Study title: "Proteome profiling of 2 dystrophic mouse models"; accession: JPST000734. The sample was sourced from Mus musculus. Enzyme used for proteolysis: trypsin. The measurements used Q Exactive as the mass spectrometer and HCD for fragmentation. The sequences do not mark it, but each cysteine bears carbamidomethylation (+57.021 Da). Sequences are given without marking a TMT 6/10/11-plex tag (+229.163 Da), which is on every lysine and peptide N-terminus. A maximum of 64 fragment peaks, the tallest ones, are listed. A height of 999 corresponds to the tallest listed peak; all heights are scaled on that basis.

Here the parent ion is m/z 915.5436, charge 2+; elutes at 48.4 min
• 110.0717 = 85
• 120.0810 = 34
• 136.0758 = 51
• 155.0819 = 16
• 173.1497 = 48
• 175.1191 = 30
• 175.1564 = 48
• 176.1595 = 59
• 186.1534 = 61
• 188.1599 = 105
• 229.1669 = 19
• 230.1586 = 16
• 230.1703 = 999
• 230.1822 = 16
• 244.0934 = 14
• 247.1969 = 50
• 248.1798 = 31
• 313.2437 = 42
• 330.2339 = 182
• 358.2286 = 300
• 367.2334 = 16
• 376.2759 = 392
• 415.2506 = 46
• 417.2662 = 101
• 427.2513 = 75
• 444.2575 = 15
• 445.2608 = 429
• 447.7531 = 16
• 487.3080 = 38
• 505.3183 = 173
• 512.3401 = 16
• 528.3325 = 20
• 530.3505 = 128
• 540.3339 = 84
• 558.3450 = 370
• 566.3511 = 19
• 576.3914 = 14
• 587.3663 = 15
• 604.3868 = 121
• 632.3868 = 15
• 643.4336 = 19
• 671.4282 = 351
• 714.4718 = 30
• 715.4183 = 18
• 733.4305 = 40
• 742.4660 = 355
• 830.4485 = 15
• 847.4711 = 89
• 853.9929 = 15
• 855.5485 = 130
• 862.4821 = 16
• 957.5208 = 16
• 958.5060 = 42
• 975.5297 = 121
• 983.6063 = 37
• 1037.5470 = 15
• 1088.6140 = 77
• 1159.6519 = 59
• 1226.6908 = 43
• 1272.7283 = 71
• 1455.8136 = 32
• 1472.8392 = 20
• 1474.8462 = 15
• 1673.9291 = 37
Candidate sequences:
* QSILAIQNEVEK: very high, 99%
Modifications: only the fixed ones; Monoisotopic mass: 1829.0664 Da; Mass error: +3.4 ppm; Backbone bonds with an ion: 11 of 11; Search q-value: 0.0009; From protein: Alpha-actinin-2 (Actn2, Q9JI91); Residues: 573-584; Protein's organism: Mus musculus; Observed mass: 1829.073 Da; Order not fixed by the main ion series: none
Matched peaks:
• 110.0717 = 85 ?
• 120.0810 = 34 ?
• 136.0758 = 51 ?
• 155.0819 = 16 ?
• 173.1497 = 48 ?
• 175.1191 = 30 ?
• 175.1564 = 48 ?
• 176.1595 = 59 ?
• 186.1534 = 61 ?
• 188.1599 = 105 ?
• 229.1669 = 19 ?
• 230.1586 = 16 ?
• 230.1703 = 999 cleaved tag
• 230.1822 = 16 ?
• 244.0934 = 14 int. NE
• 247.1969 = 50 ?
• 248.1798 = 31 ?
• 313.2437 = 42 ?
• 330.2339 = 182 a1
• 358.2286 = 300 b1
• 367.2334 = 16 ?
• 376.2759 = 392 y1
• 415.2506 = 46 ?
• 417.2662 = 101 a2
• 427.2513 = 75 b2-H2O
• 444.2575 = 15 ?
• 445.2608 = 429 b2
• 447.7531 = 16 ?
• 487.3080 = 38 y2-H2O
• 505.3183 = 173 y2
• 512.3401 = 16 ?
• 528.3325 = 20 ?
• 530.3505 = 128 a3
• 540.3339 = 84 b3-H2O
• 558.3450 = 370 b3
• 566.3511 = 19 ?
• 576.3914 = 14 ?
• 587.3663 = 15 ?
• 604.3868 = 121 y3
• 632.3868 = 15 ?
• 643.4336 = 19 a4
• 671.4282 = 351 b4
• 714.4718 = 30 a5
• 715.4183 = 18 y4-H2O
• 733.4305 = 40 y4
• 742.4660 = 355 b5
• 830.4485 = 15 y5-NH3
• 847.4711 = 89 y5
• 853.9929 = 15 ?
• 855.5485 = 130 b6
• 862.4821 = 16 ?
• 957.5208 = 16 y6-H2O
• 958.5060 = 42 y6-NH3
• 975.5297 = 121 y6
• 983.6063 = 37 b7
• 1037.5470 = 15 ?
• 1088.6140 = 77 y7
• 1159.6519 = 59 y8
• 1226.6908 = 43 b9
• 1272.7283 = 71 y9
• 1455.8136 = 32 y11-NH3
• 1472.8392 = 20 y11
• 1474.8462 = 15 ?
• 1673.9291 = 37 ?